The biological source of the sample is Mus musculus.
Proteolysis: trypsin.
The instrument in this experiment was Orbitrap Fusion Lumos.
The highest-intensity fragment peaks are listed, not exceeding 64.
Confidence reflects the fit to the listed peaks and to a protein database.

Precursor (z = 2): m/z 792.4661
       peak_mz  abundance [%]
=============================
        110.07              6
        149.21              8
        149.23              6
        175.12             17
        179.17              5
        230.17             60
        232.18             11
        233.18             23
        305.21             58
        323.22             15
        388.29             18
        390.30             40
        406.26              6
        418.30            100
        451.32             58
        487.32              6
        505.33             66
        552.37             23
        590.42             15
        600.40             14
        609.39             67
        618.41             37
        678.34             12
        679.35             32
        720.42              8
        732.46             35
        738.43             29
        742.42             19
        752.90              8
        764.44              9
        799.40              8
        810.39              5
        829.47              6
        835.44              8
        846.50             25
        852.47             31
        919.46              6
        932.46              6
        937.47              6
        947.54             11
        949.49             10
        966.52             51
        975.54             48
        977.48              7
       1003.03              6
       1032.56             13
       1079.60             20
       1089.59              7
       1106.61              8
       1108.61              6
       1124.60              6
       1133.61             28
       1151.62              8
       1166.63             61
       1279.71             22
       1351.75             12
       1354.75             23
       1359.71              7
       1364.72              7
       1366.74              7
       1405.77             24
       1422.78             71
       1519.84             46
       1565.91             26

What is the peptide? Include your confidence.
[TMTpro]-LSINNEGTK[TMTpro], 0.99

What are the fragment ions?
y1 451.32; y2 552.37; y3 609.39; y4 738.43; y5 852.47; y6 966.52; y7 1079.60; y8 1166.63; b1 418.30; b2 505.33; b3 618.41; b4 732.46; b5 846.50; b6 975.54; b7 1032.56; b8 1133.61; y4-H2O 720.42; y5-NH3 835.44; y6-NH3 949.49; b2-H2O 487.32; b3-H2O 600.40; b5-NH3 829.47; a1 390.30; a3 590.42; a6 947.54; cleaved tag 305.21

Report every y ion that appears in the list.
y1, y2, y3, y4, y5, y6, y7 and y8.

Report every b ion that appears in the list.
b1, b2, b3, b4, b5, b6, b7 and b8.

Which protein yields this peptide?
Volume-regulated anion channel subunit LRRC8A (Lrrc8a, Q80WG5), residues 572 to 580.

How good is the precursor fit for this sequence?
That is an error of +0.1 ppm, since the calculated m/z is 792.4661.